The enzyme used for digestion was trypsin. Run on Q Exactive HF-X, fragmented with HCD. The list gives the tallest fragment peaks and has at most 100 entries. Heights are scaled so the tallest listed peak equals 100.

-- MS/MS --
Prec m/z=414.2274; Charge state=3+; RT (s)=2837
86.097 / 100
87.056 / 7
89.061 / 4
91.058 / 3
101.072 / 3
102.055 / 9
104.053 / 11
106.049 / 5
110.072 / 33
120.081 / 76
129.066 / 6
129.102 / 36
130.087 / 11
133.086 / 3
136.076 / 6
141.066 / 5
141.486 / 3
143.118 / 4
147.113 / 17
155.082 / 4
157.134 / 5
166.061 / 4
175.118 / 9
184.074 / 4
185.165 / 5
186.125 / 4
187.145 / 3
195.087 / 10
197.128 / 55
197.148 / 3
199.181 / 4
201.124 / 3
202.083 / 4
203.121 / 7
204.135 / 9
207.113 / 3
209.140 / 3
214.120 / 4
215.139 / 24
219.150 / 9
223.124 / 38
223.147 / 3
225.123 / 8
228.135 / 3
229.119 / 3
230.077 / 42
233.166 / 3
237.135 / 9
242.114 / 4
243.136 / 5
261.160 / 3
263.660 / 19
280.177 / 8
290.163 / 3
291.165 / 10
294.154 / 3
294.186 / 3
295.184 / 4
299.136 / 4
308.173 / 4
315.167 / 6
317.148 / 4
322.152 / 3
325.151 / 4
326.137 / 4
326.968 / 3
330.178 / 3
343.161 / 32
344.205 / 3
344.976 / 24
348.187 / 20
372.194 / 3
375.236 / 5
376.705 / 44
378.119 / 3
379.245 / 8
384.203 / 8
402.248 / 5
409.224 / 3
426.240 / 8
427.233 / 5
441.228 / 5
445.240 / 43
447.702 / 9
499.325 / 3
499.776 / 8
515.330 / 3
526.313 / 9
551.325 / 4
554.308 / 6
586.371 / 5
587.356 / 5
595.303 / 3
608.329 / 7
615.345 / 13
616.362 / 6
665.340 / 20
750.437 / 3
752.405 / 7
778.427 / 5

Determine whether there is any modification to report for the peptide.
None to report.

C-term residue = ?
Lysine, written K.

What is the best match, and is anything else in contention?
#1 ELFVHGLPGSGK: 99%

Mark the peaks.
86.097 Imm-L/I, 120.081 Imm-F, 376.705 y8 2+, 445.240 y5, 223.124 y5 2+, 129.102 y1-H2O, 110.072 Imm-H, 215.139 a2, 665.340 b6-H2O, 348.187 y4, 147.113 y1, 615.345 y7, 130.087 y1-NH3, 195.087 internal-HG, 291.165 y3, 102.055 a1, 204.135 y2, 237.135 internal-VH, 426.240 y9 2+, 384.203 internal-FVH, 499.776 y10 2+, 225.123 b2-H2O, 752.405 y8, 243.136 b2, 427.233 y5-H2O, 778.427 b7-H2O, 155.082 internal-PG, 186.125 y2-H2O, 202.083 internal-GSG, 299.136 internal-PGSG, 214.120 y5-H2O 2+, 308.173 y7 2+, 242.114 internal-PGS, 294.154 internal-VHG, 209.140 internal-VH-CO, 233.166 internal-LF-CO, 330.178 y4-H2O, 372.194 b3-H2O, 261.160 internal-LF

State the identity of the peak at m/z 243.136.
The signal at m/z 243.136 is annotated b2: the first 2 residues (EL), charge 1+.

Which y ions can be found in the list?
y1, y2, y3, y4, y5, y7, y8, y9 and y10.

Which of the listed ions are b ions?
b2.